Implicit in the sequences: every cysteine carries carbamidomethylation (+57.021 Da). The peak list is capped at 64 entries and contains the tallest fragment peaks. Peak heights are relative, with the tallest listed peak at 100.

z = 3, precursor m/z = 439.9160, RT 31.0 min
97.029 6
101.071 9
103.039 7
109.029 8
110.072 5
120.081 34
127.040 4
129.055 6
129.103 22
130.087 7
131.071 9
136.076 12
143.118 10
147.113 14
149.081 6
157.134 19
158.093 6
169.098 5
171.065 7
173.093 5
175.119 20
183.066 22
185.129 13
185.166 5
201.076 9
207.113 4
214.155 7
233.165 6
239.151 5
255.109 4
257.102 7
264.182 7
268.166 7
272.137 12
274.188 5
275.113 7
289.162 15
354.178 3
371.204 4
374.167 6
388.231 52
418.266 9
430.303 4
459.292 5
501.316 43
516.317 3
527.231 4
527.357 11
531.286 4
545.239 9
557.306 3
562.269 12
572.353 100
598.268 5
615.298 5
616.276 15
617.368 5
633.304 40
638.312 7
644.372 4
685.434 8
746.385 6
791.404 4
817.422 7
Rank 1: KMTSNALALVNR - 99%
Mods: none | Calculated monoisotopic mass: 1316.7235 Da | Precursor mass error: +2.1 ppm | Explained intensity: 53%
Assigned peaks: 157.134 internal AL-28, 158.093 y1-17, 175.119 y1, 185.129 internal AL, 272.137 y2-17, 289.162 y2, 371.204 y3-17, 374.167 internal TSNA, 388.231 y3, 501.316 y4, 545.239 b5-17, 562.269 b5, 572.353 y5, 615.298 b6-18, 616.276 b6-17, 633.304 b6, 685.434 y6, 746.385 b7, 817.422 b8

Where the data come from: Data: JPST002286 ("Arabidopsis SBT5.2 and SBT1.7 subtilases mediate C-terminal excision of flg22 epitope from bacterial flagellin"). Apoplastic fluid or o-chlorophenol-extracted culture medium proteins (or gel pieces) reduced with TCEP, alkylated, Lys-C/trypsin digested, C18 desalted; flagellin digests extracted without trypsin. Nano-LC C18, Q Exactive DDA, HCD top10. Experimental condition: organism: Arabidopsis thaliana; strain: Columbia; material: submerged culture medium; genotype: wild type; medium: B5 liquid medium with 1% sucrose; extract: Lys-C/trypsin digest. The digesting enzyme was trypsin. Instrument = Q Exactive; fragmentation = HCD.